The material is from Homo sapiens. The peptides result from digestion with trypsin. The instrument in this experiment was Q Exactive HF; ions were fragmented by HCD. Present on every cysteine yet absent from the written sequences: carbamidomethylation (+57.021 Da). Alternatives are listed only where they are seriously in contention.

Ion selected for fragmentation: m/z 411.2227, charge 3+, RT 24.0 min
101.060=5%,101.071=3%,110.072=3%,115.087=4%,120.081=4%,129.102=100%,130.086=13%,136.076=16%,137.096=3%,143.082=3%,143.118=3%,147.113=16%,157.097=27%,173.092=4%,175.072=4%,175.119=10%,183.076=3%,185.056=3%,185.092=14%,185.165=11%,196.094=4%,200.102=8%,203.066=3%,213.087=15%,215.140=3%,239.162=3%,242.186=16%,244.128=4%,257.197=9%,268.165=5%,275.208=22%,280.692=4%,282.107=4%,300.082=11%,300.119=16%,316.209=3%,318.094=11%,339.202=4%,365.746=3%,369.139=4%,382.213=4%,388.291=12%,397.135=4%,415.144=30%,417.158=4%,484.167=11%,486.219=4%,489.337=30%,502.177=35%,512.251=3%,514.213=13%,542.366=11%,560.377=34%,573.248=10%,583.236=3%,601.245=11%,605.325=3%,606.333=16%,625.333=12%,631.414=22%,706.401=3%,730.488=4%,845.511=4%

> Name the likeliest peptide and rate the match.
SPDSDVAATLKK (prob. 99%)

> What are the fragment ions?
- internal AA-CO, 115.087
- y1-H2O, 129.102
- y1-NH3, 130.086
- internal AA, 143.082
- y1, 147.113
- a2, 157.097
- internal AT, 173.092
- internal DS-CO, 175.072
- internal DS-H2O, 185.056
- b2, 185.092
- internal DS, 203.066
- internal PD, 213.087
- internal TL, 215.140
- internal LK, 242.186
- internal AAT, 244.128
- y2-H2O, 257.197
- y2, 275.208
- y5++, 280.692
- b3-H2O, 282.107
- internal DSD-H2O, 300.082
- b3, 300.119
- y6++, 316.209
- internal DSD, 318.094
- y7++, 365.746
- b4-H2O, 369.139
- y11+++, 382.213
- y3, 388.291
- internal PDSD, 415.144
- internal DSDV, 417.158
- b5-H2O, 484.167
- y4, 489.337
- b5, 502.177
- internal PDSDV, 514.213
- y5-H2O, 542.366
- y5, 560.377
- a6, 573.248
- b6-H2O, 583.236
- b6, 601.245
- y6, 631.414
- y7, 730.488
- y8, 845.511